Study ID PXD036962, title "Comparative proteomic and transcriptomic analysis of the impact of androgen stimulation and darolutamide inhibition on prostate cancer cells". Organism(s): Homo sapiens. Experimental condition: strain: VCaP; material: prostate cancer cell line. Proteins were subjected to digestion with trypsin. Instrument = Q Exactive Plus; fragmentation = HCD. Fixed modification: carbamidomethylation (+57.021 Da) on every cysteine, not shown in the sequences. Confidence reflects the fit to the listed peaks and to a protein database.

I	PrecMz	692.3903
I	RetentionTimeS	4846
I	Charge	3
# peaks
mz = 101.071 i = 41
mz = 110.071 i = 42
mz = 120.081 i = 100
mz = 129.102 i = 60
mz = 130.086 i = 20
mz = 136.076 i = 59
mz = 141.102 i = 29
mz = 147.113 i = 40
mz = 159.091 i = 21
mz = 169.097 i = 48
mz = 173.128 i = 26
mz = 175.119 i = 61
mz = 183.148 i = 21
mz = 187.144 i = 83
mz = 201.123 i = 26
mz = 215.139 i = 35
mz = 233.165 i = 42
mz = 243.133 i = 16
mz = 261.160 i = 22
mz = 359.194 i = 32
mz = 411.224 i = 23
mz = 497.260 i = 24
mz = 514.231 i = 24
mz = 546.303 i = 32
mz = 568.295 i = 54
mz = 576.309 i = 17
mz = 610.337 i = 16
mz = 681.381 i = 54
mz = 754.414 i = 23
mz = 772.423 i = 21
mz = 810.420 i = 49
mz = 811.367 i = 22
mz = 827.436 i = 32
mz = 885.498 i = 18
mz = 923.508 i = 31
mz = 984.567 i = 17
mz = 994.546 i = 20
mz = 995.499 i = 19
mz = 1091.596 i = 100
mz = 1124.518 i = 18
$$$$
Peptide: KISSIQS[Formyl]IVPALEIANAHR
Conf.: very weak, 20%
Alternatives: KIS[Formyl]SIQSIVPALEIANAHR (very weak, 15%); KISS[Formyl]IQSIVPALEIANAHR (very weak, 15%); [Formyl]-KISSIQSIVPALEIANAHR (very weak, 5%)
The peaks do not settle the modification site.
Measured neutral mass: 2074.149 Da
Assignments (best match): 101.07 -> Imm-Q, 110.07 -> Imm-H, 175.12 -> y1, 411.22 -> int PALE, 497.26 -> y4, 546.30 -> y10^2, 568.30 -> y5, 681.38 -> y6, 754.41 -> b7-18, 772.42 -> b7, 810.42 -> y7, 885.50 -> b8, 923.51 -> y8, 984.57 -> b9, 994.55 -> y9, 1091.60 -> y10